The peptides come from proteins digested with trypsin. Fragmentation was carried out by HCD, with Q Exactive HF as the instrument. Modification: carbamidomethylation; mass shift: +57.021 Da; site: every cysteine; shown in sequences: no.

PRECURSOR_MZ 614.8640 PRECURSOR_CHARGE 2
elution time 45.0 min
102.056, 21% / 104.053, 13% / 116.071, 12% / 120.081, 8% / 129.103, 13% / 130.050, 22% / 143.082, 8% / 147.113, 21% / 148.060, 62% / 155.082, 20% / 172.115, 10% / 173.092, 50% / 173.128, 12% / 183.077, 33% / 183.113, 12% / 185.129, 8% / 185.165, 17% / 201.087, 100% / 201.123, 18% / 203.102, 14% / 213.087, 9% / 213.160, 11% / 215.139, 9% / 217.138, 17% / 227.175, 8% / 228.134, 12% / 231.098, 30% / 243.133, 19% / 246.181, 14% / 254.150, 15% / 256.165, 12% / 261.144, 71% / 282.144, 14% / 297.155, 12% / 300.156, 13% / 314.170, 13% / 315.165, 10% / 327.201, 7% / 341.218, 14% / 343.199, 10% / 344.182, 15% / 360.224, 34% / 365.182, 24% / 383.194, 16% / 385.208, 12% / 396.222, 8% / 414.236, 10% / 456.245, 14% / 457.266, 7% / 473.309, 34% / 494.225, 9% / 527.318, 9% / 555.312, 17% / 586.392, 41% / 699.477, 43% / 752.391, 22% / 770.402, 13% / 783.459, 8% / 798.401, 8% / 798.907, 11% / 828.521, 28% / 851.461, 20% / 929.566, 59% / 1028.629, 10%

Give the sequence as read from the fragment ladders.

The precursor is at m/z 614.8640, its charge is 2+, and its neutral mass is 1227.713 Da.

Beginning at water plus a proton (19.018), read the y ions from the C-terminus:
y1 147.113: +128.095 = K
y2 246.181: +99.068 = V
y3 360.224: +114.043 = N
y4 473.309: +113.085 = L/I
y5 586.392: +113.083 = L/I
y6 699.477: +113.085 = L/I
y7 828.521: +129.044 = E
y8 929.566: +101.045 = T
y9 1028.629: +99.063 = V
From the final y ion to the whole peptide (MH+): 200.09 = a gap that fits A + E (order open)

b series (read from the N-terminus; start 1.007, a proton):
b2 201.087: +200.080 = a gap that fits A + E (order open)
b3 300.156: +99.069 = V

Sequence with mass gaps: <gap 200.080>VTELLLNVK. L = Leu or Ile.

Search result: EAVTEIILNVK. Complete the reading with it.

- EA: calculated 200.080, observed 200.080
The peptide's calculated mass is 1227.707 Da.

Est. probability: 90%
Assignments: 147.113 (y1); 246.181 (y2); 360.224 (y3); 473.309 (y4); 586.392 (y5); 699.477 (y6); 828.521 (y7); 929.566 (y8); 1028.629 (y9); 201.087 (b2); 300.156 (b3); 129.103 (y1-H2O); 343.199 (y3-NH3); 183.077 (b2-H2O); 282.144 (b3-H2O); 383.194 (b4-H2O); 102.056 (a1); 173.092 (a2); 173.128 (VT-CO internal); 183.113 (VT-H2O internal); 201.123 (VT internal); 203.102 (TE-CO internal); 213.087 (TE-H2O internal); 215.139 (EI-CO internal); 227.175 (II internal); 228.134 (LN internal); 231.098 (TE internal); 243.133 (EI internal); 327.201 (LNV internal); 341.218 (ILN internal); 344.182 (TEI internal); 457.266 (TEII internal)